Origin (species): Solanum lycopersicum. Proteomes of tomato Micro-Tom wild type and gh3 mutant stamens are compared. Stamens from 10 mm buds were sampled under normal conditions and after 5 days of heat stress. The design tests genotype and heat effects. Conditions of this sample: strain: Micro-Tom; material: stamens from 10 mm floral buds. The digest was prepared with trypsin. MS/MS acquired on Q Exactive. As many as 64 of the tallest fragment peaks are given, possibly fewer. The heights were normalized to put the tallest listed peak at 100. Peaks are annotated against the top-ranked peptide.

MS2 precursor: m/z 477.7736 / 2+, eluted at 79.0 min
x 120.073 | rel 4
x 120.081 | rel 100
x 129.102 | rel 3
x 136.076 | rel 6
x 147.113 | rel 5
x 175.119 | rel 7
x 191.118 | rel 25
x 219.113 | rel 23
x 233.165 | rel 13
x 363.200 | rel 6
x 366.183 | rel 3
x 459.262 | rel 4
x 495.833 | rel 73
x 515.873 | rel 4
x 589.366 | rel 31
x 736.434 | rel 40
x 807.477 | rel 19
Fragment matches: 175.119 y1, 363.200 y3, 589.366 y5, 736.434 y6, 807.477 y7, 219.113 b2, 366.183 b3, 459.262 y4-NH3, 191.118 a2, 120.081 immonium F
Proposed sequence: FAFLLSTR (99%)
PTMs: none
Molecular formula: C46H71N11O11
Calculated monoisotopic mass: 953.5335 Da
Intensity explained: 70%
Backbone bonds with an ion: 5 of 7